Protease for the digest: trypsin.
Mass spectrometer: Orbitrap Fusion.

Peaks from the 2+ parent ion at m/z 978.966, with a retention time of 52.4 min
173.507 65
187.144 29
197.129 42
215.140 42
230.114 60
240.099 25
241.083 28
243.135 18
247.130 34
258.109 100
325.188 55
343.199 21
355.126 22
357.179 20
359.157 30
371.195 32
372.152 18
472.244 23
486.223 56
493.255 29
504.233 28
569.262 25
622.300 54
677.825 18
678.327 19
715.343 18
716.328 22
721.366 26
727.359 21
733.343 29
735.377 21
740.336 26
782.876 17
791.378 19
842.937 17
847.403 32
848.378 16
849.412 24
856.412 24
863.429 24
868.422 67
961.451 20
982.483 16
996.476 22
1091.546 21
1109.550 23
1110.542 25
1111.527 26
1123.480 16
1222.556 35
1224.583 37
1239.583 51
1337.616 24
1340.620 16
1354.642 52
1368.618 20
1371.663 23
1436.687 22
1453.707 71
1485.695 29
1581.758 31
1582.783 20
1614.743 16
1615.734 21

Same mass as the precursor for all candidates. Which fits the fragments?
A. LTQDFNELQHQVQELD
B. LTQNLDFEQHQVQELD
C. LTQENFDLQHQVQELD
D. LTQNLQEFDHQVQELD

Answer: C
Looking at matched b and y ions, we get 16 for A, 14 for B, 21 for C and 12 for D.

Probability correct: 0.99
Peak identities:
258.109: int(QE)
1453.707: b12
868.422: y7
230.114: int(TQ)
486.223: y4-H2O
325.188: b3-H2O
1354.642: b11
215.140: b2
197.129: b2-H2O
1224.583: y10
247.130: y2
371.195: int(QEL)
847.403: b14-NH3 2+
1581.758: b13
359.157: int(TQE)
1485.695: y12
493.255: int(QHQV)
187.144: a2
733.343: b6
504.233: y4
240.099: int(QE-H2O)
569.262: b5-NH3
1337.616: b11-NH3
472.244: b4
1109.550: y9
1371.663: y11
716.328: b6-NH3
996.476: y8
1436.687: b12-NH3
1091.546: y9-H2O
343.199: b3
727.359: b12 2+
1615.734: y13 isotope
961.451: b8
357.179: int(DLQ)
791.378: b13 2+
678.327: b11 2+ isotope
677.825: b11 2+
372.152: int(QEN)
715.343: b6-H2O
243.135: int(EL)
782.876: b13-NH3 2+
848.378: b7
1614.743: y13